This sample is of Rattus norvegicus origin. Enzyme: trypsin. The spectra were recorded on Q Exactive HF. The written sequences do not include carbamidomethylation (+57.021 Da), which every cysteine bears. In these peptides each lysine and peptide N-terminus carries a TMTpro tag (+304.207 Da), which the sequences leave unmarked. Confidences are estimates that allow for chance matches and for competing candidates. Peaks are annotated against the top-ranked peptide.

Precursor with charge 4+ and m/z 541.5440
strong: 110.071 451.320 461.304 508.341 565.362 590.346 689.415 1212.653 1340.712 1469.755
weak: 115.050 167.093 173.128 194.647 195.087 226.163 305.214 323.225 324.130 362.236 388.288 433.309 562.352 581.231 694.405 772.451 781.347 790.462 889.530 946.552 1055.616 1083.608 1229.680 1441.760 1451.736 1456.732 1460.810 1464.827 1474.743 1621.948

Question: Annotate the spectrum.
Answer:
- imm H, 110.071
- internal GG, 115.050
- internal GH-CO, 167.093
- internal GH, 195.087
- y1^2, 226.163
- cleaved tag, 305.214
- internal GHE, 324.130
- b1, 362.236
- a2, 433.309
- y1, 451.320
- b2, 461.304
- y2, 508.341
- a3, 562.352
- y3, 565.362
- b3, 590.346
- b4, 689.415
- y4, 694.405
- b5-H2O, 772.451
- b5, 790.462
- b6, 889.530
- b7, 946.552
- a8, 1055.616
- b8, 1083.608
- b9, 1212.653
- b10, 1340.712
- a11, 1441.760
- b11-H2O, 1451.736
- y11-H2O, 1456.732
- b11, 1469.755
- y11, 1474.743

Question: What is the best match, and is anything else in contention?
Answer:
* GVEVTVGHEQEEGGK (99%)

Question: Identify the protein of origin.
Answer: ES1 protein homolog, mitochondrial (P56571), residues 187 to 201; number of other genes with the same peptide: 1.

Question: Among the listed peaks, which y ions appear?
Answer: y1, y2, y3, y4 and y11.

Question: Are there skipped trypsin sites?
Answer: No site was missed.

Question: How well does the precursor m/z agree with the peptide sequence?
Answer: From the calculated m/z, 541.5439, an error of +0.2 ppm follows.